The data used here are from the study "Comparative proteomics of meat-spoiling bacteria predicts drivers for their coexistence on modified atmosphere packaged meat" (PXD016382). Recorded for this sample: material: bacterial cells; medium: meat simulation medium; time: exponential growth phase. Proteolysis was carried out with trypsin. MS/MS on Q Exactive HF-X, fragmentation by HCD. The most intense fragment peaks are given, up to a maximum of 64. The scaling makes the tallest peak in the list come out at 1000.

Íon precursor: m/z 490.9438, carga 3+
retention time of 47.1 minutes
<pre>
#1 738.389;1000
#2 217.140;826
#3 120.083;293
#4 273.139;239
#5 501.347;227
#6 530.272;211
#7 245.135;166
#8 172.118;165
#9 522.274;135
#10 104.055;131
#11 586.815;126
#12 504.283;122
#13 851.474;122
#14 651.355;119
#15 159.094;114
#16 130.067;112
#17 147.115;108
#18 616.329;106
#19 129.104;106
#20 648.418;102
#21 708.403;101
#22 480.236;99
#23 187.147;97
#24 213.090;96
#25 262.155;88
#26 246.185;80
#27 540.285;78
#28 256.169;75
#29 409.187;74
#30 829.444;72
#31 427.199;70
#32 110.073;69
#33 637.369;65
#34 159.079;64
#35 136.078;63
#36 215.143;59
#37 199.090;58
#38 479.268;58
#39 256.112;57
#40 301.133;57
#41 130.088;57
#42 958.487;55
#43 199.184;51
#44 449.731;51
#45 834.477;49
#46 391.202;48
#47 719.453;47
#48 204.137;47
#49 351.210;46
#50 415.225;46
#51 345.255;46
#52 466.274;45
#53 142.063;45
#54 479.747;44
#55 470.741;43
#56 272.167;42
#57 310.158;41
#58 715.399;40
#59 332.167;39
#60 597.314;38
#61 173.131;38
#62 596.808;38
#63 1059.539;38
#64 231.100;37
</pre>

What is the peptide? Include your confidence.
TTHSIPDAFGVVVK
Posterior probability: 0.99

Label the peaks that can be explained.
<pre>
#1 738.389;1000 ?
#2 217.140;826 ?
#3 120.083;293 F immonium
#4 273.139;239 ?
#5 501.347;227 y5
#6 530.272;211 ?
#7 245.135;166 ?
#8 172.118;165 ?
#9 522.274;135 b5-H2O
#10 104.055;131 ?
#11 586.815;126 ?
#12 504.283;122 ?
#13 851.474;122 ?
#14 651.355;119 ?
#15 159.094;114 ?
#16 130.067;112 ?
#17 147.115;108 y1
#18 616.329;106 ?
#19 129.104;106 y1-H2O
#20 648.418;102 y6
#21 708.403;101 ?
#22 480.236;99 ?
#23 187.147;97 ?
#24 213.090;96 ?
#25 262.155;88 ?
#26 246.185;80 y2
#27 540.285;78 b5
#28 256.169;75 int(GVV)
#29 409.187;74 b4-H2O
#30 829.444;72 ?
#31 427.199;70 b4
#32 110.073;69 H immonium
#33 637.369;65 ?
#34 159.079;64 ?
#35 136.078;63 ?
#36 215.143;59 ?
#37 199.090;58 ?
#38 479.268;58 ?
#39 256.112;57 ?
#40 301.133;57 ?
#41 130.088;57 y1-NH3
#42 958.487;55 ?
#43 199.184;51 ?
#44 449.731;51 ?
#45 834.477;49 y8
#46 391.202;48 ?
#47 719.453;47 y7
#48 204.137;47 ?
#49 351.210;46 ?
#50 415.225;46 ?
#51 345.255;46 y3
#52 466.274;45 y9++
#53 142.063;45 ?
#54 479.747;44 ?
#55 470.741;43 ?
#56 272.167;42 ?
#57 310.158;41 ?
#58 715.399;40 ?
#59 332.167;39 ?
#60 597.314;38 ?
#61 173.131;38 y3++
#62 596.808;38 ?
#63 1059.539;38 ?
#64 231.100;37 ?
</pre>
Likely co-fragmented peptide: NWLTENVHQFGK/3 at m/z 491.59, with y2 = 204.137, b2 = 301.133, y3 = 351.210, y4 = 479.268, y5 = 616.329, y6 = 715.399, y7 = 829.444, y8 = 958.487, y9 = 1059.539